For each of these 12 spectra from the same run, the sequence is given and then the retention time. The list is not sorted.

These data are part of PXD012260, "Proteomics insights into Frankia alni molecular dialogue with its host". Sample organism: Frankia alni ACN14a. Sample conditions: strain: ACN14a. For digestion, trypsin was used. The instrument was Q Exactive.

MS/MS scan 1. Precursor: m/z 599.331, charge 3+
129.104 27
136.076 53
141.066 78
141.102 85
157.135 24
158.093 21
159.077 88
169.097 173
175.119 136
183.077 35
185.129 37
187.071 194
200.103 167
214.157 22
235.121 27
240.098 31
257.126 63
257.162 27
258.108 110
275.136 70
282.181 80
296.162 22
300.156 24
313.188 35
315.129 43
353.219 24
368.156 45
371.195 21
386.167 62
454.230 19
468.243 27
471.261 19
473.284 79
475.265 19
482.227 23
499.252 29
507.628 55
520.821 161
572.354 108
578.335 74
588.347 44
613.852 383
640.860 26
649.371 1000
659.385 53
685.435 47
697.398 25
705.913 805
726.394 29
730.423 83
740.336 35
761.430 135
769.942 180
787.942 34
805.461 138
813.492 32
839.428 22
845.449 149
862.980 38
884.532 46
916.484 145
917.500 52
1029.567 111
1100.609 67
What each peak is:
y1 +R: 175.119
y4 +AQV: 473.284
y5 +V: 572.354
y6 +I: 685.435
y7 +Q: 813.492
y8 +A: 884.532
y9^2 +R: 520.821
y10^2 +D: 578.335
y11^2 +A: 613.852
y12^2 +A: 649.371
y13^2 +L: 705.913
y14^2 +Q: 769.942
y15^2 +A: 805.461
y16^2 +D: 862.980
b2 +AD: 187.071
b3 +A: 258.108
b4 +Q: 386.167
b5 +L: 499.252
y1-NH3: 158.093
y2-NH3: 257.162
y12-NH3^2: 640.860
y13-NH3^2: 697.398
y14-NH3^2: 761.430
b3-H2O: 240.098
b4-H2O: 368.156
b5-NH3: 482.227
a2: 159.077
internal LA-CO: 157.135
internal LA: 185.129
internal AQ: 200.103
internal AQL: 313.188
internal DAQ: 315.129
internal LAAD: 371.195
Leading candidate: ADAQLAADRAQIVAQVR
How sure: 0.99
Alternative assignments: nothing close
RT (min): 36.0

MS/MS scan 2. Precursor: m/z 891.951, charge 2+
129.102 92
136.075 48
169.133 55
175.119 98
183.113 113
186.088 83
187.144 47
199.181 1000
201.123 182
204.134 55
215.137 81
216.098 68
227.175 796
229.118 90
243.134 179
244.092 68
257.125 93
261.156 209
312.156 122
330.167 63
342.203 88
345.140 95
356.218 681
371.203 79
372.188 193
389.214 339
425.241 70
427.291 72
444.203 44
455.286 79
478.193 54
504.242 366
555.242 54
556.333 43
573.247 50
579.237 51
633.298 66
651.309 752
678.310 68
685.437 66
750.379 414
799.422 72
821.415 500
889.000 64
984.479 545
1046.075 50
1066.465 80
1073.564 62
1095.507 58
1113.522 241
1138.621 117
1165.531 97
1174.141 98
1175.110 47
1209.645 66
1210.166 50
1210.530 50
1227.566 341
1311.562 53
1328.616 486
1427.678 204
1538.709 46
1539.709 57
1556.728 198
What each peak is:
y2 +GK: 204.134
y3 +G: 261.156
y4 +Q: 389.214
y5 +D: 504.242
y6 +F: 651.309
y7 +V: 750.379
y8 +A: 821.415
y9 +Y: 984.479
y10 +E: 1113.522
y11 +N: 1227.566
y12 +T: 1328.616
y13 +V: 1427.678
y14 +E: 1556.728
b2 +II: 227.175
b3 +E: 356.218
b4 +V: 455.286
b5 +T: 556.333
b7 +NE: 799.422
y1-H2O: 129.102
y4-H2O: 371.203
y4-NH3: 372.188
y6-H2O: 633.298
y10-H2O: 1095.507
y11-NH3: 1210.530
y14-H2O: 1538.709
y14-NH3: 1539.709
a2: 199.181
a4: 427.291
internal VT-H2O: 183.113
internal QG: 186.088
internal VT: 201.123
internal TN: 216.098
internal EV: 229.118
internal IE: 243.134
internal NE: 244.092
internal EVT-H2O: 312.156
internal EVT: 330.167
internal IEV: 342.203
internal TNE: 345.140
internal NEYA: 478.193
imm Y: 136.075
Leading candidate: IIEVTNEYAVFDQGGK
How sure: 0.99
Alternative assignments: nothing close
RT (min): 51.5

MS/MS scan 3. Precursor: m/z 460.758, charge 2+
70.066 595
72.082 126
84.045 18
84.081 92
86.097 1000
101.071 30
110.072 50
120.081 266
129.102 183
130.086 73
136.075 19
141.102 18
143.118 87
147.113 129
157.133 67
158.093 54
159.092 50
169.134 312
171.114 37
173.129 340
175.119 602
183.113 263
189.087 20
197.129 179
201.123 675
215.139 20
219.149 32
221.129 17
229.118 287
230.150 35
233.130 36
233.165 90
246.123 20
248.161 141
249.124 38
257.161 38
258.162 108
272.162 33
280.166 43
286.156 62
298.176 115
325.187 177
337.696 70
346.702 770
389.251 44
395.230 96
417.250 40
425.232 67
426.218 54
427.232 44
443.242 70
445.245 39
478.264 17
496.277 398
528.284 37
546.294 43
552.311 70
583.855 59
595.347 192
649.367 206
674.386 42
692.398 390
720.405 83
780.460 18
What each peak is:
y1 +K: 147.113
y2 +T: 248.161
y3 +F: 395.230
y4 +T: 496.277
y5 +V: 595.347
y5^2: 298.176
y6 +P: 692.398
y6^2: 346.702
b2 +LD: 229.118
y1-H2O: 129.102
y1-NH3: 130.086
y2-H2O: 230.150
y4-H2O: 478.264
y6-H2O: 674.386
y6-H2O^2: 337.696
a2: 201.123
internal PV-CO: 169.134
internal PV: 197.129
internal TF-CO: 221.129
internal TF: 249.124
internal PVTF: 445.245
internal PVTFT: 546.294
imm P: 70.066
imm V: 72.082
imm K-NH3: 84.081
imm L/I: 86.097
imm F: 120.081
Leading candidate: LDPVTFTK
How sure: 0.99
Alternative assignments: nothing close
RT (min): 37.5

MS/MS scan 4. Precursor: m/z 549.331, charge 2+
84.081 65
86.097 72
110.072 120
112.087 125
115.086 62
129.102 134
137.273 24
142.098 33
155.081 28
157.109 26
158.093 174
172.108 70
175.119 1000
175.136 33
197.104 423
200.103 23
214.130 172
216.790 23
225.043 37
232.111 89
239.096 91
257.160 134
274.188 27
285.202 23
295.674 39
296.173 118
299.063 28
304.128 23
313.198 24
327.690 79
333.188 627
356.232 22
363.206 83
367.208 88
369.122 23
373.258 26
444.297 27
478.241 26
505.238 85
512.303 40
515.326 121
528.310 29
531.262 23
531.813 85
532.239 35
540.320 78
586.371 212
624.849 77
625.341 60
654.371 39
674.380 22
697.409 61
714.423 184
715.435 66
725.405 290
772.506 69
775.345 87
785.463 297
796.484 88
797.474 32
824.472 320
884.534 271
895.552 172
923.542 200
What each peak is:
y1 +R: 175.119
y2 +V: 274.188
y3 +V: 373.258
y4 +A: 444.297
y5 +A: 515.326
y6 +A: 586.371
y7 +Q: 714.423
y8 +A: 785.463
y9 +V: 884.534
b2 +GR: 214.130
b3 +V: 313.198
b5 +AQ: 512.303
b7 +AA: 654.371
b7^2: 327.690
b8 +A: 725.405
b8^2: 363.206
b9 +V: 824.472
b10 +V: 923.542
y1-H2O: 157.109
y1-NH3: 158.093
y2-NH3: 257.160
y3-NH3: 356.232
y7-NH3: 697.409
b2-NH3: 197.104
b3-NH3: 296.173
b4-NH3: 367.208
a3: 285.202
a9: 796.484
a10: 895.552
precursor-H2O^2: 540.320
internal AQ-CO: 172.108
internal AQ: 200.103
imm R-NH3: 112.087
Leading candidate: GRVAQAAAVVR
How sure: 0.99
Alternative assignments: nothing close
RT (min): 16.6

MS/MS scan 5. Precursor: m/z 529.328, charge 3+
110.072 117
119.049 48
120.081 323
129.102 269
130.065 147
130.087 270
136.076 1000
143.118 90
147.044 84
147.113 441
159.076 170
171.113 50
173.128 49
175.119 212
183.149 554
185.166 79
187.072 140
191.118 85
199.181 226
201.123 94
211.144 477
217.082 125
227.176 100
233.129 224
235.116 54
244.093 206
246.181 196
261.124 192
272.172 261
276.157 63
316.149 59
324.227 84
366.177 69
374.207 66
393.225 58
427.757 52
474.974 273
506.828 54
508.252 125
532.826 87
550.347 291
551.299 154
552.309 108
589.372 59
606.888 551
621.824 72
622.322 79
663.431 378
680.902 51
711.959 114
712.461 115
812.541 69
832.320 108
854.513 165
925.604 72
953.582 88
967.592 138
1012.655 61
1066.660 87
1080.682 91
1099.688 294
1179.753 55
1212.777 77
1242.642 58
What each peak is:
y1 +K: 147.113
y2 +V: 246.181
y7: 812.541
y9 +SL: 1012.655
y9^2: 506.828
y10 +S: 1099.688
y10^2: 550.347
y11 +I: 1212.777
y11^2: 606.888
y12^2 +L: 663.431
y13^2 +P: 711.959
y13^3: 474.974
b2 +YP: 261.124
b3 +L: 374.207
y1-H2O: 129.102
y1-NH3: 130.087
a2: 233.129
internal IS-CO: 173.128
internal PL-CO: 183.149
internal LI-CO: 199.181
internal IS: 201.123
internal PL: 211.144
internal LI: 227.176
internal PLI: 324.227
imm Y: 136.076
y13^2 iso1: 712.461
Leading candidate: YPLISSLSRPIIVK
How sure: 0.99
Alternative assignments: nothing close
RT (min): 49.7

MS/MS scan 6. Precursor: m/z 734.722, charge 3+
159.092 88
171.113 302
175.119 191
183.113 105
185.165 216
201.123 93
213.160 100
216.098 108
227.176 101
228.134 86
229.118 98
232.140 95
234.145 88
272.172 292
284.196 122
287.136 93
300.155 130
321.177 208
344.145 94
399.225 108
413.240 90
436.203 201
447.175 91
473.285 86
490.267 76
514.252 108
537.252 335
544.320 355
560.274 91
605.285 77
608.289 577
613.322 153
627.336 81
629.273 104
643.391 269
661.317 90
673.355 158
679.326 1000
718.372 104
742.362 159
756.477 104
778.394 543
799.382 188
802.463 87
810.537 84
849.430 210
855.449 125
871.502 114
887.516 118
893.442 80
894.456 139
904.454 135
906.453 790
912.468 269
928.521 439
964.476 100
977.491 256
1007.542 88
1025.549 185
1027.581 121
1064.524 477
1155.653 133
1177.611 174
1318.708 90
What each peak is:
y2 +SK: 234.145
y3 +S: 321.177
y4 +D: 436.203
y5 +T: 537.252
y6 +A: 608.289
y7 +A: 679.326
y8 +V: 778.394
y9 +A: 849.430
y10 +G: 906.453
y11 +A: 977.491
y12 +S: 1064.524
y13 +L: 1177.611
b2 +GL: 171.113
b3 +L: 284.196
b4 +D: 399.225
b5 +D: 514.252
b6 +V: 613.322
b8 +GE: 799.382
b9 +L: 912.468
b10 +L: 1025.549
y7-H2O: 661.317
b9-H2O: 894.456
b10-H2O: 1007.542
internal LS-H2O: 183.113
internal LS: 201.123
internal SAG: 216.098
internal LL: 227.176
internal GAV: 228.134
internal LD: 229.118
internal SAGA: 287.136
internal GEL: 300.155
internal LDD: 344.145
internal GELL: 413.240
Leading candidate: GLLDDVGELLLSAGAVAATDSSK
How sure: 0.99
Alternative assignments: nothing close
RT (min): 60.3

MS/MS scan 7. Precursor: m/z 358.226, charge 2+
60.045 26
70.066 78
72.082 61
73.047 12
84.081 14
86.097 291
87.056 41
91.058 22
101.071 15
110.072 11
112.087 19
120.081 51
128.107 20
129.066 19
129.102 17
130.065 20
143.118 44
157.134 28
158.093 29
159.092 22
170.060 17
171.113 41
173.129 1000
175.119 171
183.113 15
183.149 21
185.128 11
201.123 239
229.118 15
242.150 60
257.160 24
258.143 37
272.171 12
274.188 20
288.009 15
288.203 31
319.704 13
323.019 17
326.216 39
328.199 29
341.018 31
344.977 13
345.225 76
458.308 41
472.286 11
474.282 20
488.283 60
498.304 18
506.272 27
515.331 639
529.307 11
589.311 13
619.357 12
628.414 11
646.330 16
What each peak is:
y1 +R: 175.119
y2 +V: 274.188
y3 +A: 345.225
y4 +L: 458.308
y5 +G: 515.331
y6 +L: 628.414
b2 +SL: 201.123
b3 +G: 258.143
y1-NH3: 158.093
y2-NH3: 257.160
y3-NH3: 328.199
y5-NH3: 498.304
b2-H2O: 183.113
a1: 60.045
a2: 173.129
internal LG-CO: 143.118
internal LA-CO: 157.134
internal LG: 171.113
internal LA: 185.128
internal GLA: 242.150
imm V: 72.082
imm L/I: 86.097
imm R-NH3: 112.087
Leading candidate: SLGLAVR
How sure: 0.99
Alternative assignments: nothing close
RT (min): 31.3

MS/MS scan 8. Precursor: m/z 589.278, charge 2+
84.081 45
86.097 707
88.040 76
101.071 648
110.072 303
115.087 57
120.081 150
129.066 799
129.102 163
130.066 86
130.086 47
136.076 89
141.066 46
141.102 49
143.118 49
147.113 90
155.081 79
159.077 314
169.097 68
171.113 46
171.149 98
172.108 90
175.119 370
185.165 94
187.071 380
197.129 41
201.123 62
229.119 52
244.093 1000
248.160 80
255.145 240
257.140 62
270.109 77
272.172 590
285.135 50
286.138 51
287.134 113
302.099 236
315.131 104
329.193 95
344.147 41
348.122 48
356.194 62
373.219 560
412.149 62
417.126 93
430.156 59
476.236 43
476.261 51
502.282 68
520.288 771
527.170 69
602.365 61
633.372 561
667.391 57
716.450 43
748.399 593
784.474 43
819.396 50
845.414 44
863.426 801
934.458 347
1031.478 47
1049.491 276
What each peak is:
y1 +R: 175.119
y2 +P: 272.172
y3 +T: 373.219
y4 +F: 520.288
y5 +L: 633.372
y6 +D: 748.399
y7 +D: 863.426
y8 +A: 934.458
y9 +D: 1049.491
b2 +GA: 129.066
b3 +D: 244.093
b4 +A: 315.131
b5 +D: 430.156
y2-NH3: 255.145
y3-NH3: 356.194
y4-H2O: 502.282
y7-H2O: 845.414
y9-H2O: 1031.478
b5-H2O: 412.149
b6-H2O: 527.170
a2: 101.071
a4: 287.134
internal AD-CO: 159.077
internal AD: 187.071
internal DL-CO: 201.123
internal DL: 229.119
internal DAD: 302.099
internal DDL: 344.147
internal DADD: 417.126
imm L/I: 86.097
imm D: 88.040
imm F: 120.081
Leading candidate: GADADDLFTPR
How sure: 0.99
Alternative assignments: nothing close
RT (min): 41.5

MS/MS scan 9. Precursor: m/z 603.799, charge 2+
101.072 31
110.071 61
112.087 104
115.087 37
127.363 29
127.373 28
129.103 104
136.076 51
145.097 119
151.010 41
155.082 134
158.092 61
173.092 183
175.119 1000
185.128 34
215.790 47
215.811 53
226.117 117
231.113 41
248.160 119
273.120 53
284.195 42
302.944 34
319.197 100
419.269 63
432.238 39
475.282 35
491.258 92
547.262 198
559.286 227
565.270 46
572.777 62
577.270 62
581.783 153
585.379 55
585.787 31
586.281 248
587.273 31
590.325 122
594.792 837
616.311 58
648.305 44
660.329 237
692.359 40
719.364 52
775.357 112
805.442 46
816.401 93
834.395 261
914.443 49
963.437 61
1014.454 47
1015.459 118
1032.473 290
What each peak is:
y1 +R: 175.119
y5: 559.286
y6 +T: 660.329
y7 +D: 775.357
b3 +QFR: 432.238
b4 +D: 547.262
b5 +T: 648.305
b7 +PA: 816.401
b9 +TD: 1032.473
y1-NH3: 158.092
y2-NH3: 273.120
y8-NH3: 914.443
b9-H2O: 1014.454
b9-NH3: 1015.459
a1: 101.072
precursor-H2O^2: 594.792
internal AT-CO: 145.097
internal AT-H2O: 155.082
internal AT: 173.092
imm R-NH3: 112.087
Leading candidate: QFRDTPATDR
How sure: 0.99
Alternative assignments: nothing close
RT (min): 13.7

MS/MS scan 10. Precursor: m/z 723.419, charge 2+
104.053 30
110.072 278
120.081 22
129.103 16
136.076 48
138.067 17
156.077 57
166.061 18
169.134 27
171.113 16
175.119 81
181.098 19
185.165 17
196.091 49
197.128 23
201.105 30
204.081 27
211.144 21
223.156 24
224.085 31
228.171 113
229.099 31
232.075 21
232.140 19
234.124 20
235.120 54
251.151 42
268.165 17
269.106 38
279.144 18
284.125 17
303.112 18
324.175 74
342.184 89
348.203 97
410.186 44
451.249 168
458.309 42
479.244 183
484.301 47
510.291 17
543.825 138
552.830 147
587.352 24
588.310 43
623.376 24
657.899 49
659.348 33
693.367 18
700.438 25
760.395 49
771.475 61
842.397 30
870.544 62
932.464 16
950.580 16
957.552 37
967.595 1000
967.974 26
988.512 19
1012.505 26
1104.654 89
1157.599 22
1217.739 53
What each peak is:
y1 +R: 175.119
y2 +G: 232.140
y4 +LL: 458.309
y5 +E: 587.352
y6 +I: 700.438
y7 +A: 771.475
y8 +V: 870.544
y9 +P: 967.595
y9^2: 484.301
y10 +H: 1104.654
y10^2: 552.830
y11 +L: 1217.739
y12^2 +P: 657.899
b2 +MP: 229.099
b3 +L: 342.184
b4 +H: 479.244
y10-H2O^2: 543.825
b3-H2O: 324.175
a2: 201.105
a4: 451.249
internal PV-CO: 169.134
internal VA: 171.113
internal PV: 197.128
internal PL: 211.144
internal LH-CO: 223.156
internal HP: 235.120
internal LH: 251.151
internal PVA: 268.165
internal PLH: 348.203
internal PVAIE: 510.291
internal PVAIEL: 623.376
imm M: 104.053
imm H: 110.072
Leading candidate: MPLHPVAIELLGR
How sure: 0.99
Alternative assignments: nothing close
RT (min): 51.5

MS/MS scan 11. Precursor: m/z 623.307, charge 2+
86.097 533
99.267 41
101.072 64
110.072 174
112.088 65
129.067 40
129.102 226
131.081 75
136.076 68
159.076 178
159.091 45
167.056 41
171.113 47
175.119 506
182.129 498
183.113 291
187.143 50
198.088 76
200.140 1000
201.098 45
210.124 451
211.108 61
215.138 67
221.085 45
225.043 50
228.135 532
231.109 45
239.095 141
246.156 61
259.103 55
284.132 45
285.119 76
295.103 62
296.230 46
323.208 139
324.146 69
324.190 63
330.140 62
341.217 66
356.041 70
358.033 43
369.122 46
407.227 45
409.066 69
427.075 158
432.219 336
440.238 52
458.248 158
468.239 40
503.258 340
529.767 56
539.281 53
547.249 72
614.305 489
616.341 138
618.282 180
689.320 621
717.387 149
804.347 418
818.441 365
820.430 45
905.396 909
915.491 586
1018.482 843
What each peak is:
y1 +R: 175.119
y3 +QE: 432.219
y4 +D: 547.249
y5 +A: 618.282
y6 +A: 689.320
y7 +D: 804.347
y8 +T: 905.396
y9 +I: 1018.482
b2 +QV: 228.135
b3 +I: 341.217
b2-H2O: 210.124
b2-NH3: 211.108
b3-H2O: 323.208
b3-NH3: 324.190
b5-H2O: 539.281
a1: 101.072
a2: 200.140
precursor-H2O^2: 614.305
internal IT-CO: 187.143
internal IT: 215.138
imm L/I: 86.097
imm R-NH3: 112.088
Leading candidate: QVITDAADQER
How sure: 0.99
Alternative assignments: nothing close
Probable second peptide in the scan: ASGNPTTLGEAAR, charge 2, m/z 622.81; its peaks: b2 159.076, y2 246.156, b4 330.140, y5 503.258, y6 616.341, y7 717.387, y8 818.441, y9 915.491
RT (min): 21.9

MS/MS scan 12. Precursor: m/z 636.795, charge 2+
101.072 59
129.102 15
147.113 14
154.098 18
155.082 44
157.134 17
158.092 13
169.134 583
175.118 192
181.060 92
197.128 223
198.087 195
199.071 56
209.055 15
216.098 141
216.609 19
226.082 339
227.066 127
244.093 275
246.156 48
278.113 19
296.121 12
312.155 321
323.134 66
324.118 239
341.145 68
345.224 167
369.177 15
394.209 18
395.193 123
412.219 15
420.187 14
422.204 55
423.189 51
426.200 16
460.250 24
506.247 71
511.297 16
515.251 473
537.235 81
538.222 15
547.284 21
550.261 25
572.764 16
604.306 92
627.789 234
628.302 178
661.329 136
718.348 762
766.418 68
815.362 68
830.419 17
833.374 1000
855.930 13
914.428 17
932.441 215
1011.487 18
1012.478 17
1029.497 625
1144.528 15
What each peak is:
y1 +R: 175.118
y2 +A: 246.156
y3 +V: 345.224
y4 +D: 460.250
y5 +S: 547.284
y6 +G: 604.306
y7 +G: 661.329
y8 +G: 718.348
y9 +D: 833.374
y10 +V: 932.441
y11 +P: 1029.497
y11^2: 515.251
y12 +D: 1144.528
y12^2: 572.764
b2 +QD: 244.093
b3 +P: 341.145
y1-NH3: 158.092
y9-H2O: 815.362
y10-H2O: 914.428
y11-H2O: 1011.487
y11-NH3: 1012.478
y11-H2O^2: 506.247
b2-H2O: 226.082
b2-NH3: 227.066
b3-H2O: 323.134
b3-NH3: 324.118
b4-H2O: 422.204
b4-NH3: 423.189
b5-H2O: 537.235
a1: 101.072
a2: 216.098
precursor-H2O^2: 627.789
internal PV-CO: 169.134
internal PV: 197.128
internal DPV: 312.155
internal PVDG: 369.177
internal PVDGG: 426.200
Leading candidate: QDPVDGGGSDVAR
How sure: 0.99
Alternative assignments: nothing close
RT (min): 18.7